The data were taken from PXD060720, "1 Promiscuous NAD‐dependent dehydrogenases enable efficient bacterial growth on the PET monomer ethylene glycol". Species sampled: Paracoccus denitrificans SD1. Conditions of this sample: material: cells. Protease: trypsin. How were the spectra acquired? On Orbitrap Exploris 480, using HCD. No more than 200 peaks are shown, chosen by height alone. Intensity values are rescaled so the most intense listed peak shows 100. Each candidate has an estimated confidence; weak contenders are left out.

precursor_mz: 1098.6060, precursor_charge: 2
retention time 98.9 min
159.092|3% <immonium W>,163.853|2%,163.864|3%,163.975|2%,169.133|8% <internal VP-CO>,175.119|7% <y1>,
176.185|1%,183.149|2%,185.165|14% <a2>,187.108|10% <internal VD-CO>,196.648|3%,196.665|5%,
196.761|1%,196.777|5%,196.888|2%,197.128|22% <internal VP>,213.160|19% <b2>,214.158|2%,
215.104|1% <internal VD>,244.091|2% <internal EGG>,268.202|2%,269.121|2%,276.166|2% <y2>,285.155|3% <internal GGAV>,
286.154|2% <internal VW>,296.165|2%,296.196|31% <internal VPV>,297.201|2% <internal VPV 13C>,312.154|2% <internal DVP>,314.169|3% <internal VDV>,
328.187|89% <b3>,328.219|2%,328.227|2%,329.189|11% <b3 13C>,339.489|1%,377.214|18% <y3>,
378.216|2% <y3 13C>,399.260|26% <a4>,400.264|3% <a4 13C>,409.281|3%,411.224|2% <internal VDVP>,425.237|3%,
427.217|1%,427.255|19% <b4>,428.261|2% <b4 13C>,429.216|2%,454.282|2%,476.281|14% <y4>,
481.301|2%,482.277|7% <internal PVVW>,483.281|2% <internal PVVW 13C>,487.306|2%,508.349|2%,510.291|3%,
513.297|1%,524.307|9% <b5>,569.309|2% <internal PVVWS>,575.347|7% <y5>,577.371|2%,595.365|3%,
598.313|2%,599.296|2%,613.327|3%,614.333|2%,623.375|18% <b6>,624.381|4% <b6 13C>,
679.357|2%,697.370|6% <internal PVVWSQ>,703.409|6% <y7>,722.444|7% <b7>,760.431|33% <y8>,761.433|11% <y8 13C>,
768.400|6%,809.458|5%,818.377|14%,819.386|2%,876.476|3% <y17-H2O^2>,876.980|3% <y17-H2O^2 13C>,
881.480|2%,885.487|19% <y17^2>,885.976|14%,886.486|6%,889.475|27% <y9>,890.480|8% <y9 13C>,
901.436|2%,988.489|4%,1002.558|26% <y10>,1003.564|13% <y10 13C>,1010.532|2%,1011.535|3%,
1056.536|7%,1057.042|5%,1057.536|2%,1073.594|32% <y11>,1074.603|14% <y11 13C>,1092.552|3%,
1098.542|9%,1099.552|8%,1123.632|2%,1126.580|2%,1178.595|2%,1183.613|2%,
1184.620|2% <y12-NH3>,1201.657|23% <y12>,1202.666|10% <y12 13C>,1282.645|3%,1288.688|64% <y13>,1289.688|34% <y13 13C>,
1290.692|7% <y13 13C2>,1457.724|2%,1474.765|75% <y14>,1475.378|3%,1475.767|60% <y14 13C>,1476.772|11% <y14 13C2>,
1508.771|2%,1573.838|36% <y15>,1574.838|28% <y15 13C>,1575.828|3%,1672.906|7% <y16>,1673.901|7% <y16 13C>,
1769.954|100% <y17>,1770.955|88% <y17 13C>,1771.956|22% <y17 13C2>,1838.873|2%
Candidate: LVDVPVVWSQALEGGAVVTTR (confidence 99%)
Modified residues: none
Elemental formula: C99H162N26O30
Monoisotopic mass: 2195.1950 Da
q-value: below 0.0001
Precursor neutral mass: 2195.197 Da